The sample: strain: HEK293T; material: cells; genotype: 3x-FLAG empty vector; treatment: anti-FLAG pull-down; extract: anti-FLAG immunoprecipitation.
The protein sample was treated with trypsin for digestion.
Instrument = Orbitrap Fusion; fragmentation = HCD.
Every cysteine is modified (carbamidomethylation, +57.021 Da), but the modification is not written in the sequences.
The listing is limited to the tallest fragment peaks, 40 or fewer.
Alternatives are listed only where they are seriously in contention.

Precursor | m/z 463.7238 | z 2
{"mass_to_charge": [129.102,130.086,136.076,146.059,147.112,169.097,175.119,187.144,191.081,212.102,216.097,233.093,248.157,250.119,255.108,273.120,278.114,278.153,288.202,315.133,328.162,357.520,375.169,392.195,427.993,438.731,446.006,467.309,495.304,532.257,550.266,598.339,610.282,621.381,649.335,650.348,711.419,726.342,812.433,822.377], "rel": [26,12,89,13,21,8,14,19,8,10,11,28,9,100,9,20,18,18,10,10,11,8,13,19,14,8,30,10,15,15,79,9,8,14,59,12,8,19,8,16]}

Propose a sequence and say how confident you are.
NYVGTNMK (confidence 99%)

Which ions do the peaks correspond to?
- y_1-18, 129.102
- y_1-17, 130.086
- Y immonium, 136.076
- y_1, 147.112
- int. TN, 216.097
- a_2, 250.119
- int. GTN-18, 255.108
- int. GTN, 273.120
- b_2, 278.114
- y_2, 278.153
- y_3-17, 375.169
- y_3, 392.195
- y_5-18, 532.257
- y_5, 550.266
- y_6, 649.335